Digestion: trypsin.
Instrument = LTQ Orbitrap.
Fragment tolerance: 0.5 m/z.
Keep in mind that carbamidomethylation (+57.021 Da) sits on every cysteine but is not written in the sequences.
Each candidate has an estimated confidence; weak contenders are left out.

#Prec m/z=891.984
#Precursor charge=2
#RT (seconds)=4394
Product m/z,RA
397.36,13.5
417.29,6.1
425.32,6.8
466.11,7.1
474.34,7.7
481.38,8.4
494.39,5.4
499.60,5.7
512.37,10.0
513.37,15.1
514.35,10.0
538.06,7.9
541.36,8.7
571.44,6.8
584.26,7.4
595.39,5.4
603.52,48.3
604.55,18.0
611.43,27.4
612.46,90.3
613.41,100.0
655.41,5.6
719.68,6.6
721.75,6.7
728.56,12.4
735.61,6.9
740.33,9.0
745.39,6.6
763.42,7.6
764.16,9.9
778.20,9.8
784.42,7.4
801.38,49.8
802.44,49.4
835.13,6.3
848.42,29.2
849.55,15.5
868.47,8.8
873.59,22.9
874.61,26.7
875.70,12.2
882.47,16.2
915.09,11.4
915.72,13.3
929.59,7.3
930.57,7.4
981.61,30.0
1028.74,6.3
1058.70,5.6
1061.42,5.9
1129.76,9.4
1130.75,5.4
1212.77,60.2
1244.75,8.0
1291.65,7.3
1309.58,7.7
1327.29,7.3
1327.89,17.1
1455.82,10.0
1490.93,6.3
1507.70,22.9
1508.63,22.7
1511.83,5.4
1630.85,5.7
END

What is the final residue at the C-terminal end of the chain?
Lysine, K.

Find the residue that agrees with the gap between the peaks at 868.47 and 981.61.
Difference 113.14, in line with leucine or isoleucine (L/I) (residue mass 113.08).

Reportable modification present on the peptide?
Affirmative: a heavy SILAC label on K17.

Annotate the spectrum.
y4 474.34
y7 +GTI 745.39
y9 +LG 915.72
y10 +L 1028.74
y12 +PS 1212.77
y13 +D 1327.89
y14 +Q 1455.82
y15^2 +V 778.20
b5 571.44
b8 +PSL 868.47
b9 +L 981.61
b16 1630.85
y8-H2O 784.42
b13-H2O 1291.65
y14^2 or y7-NH3 728.56

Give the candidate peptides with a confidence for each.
{"DLVQDPSLLGGTISAYK(+6.02)": "confident"}

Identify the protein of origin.
Gephyrin (Gphn, Q8BUV3), residues 41 to 57.

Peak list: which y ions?
y4, y7, y9, y10, y12, y13, y14 and y15.

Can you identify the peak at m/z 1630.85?
The annotation at m/z 1630.85 is b16, which stands for the first 16 residues (DLVQDPSLLGGTISAY), charge 1+.

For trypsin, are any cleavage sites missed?
It has none.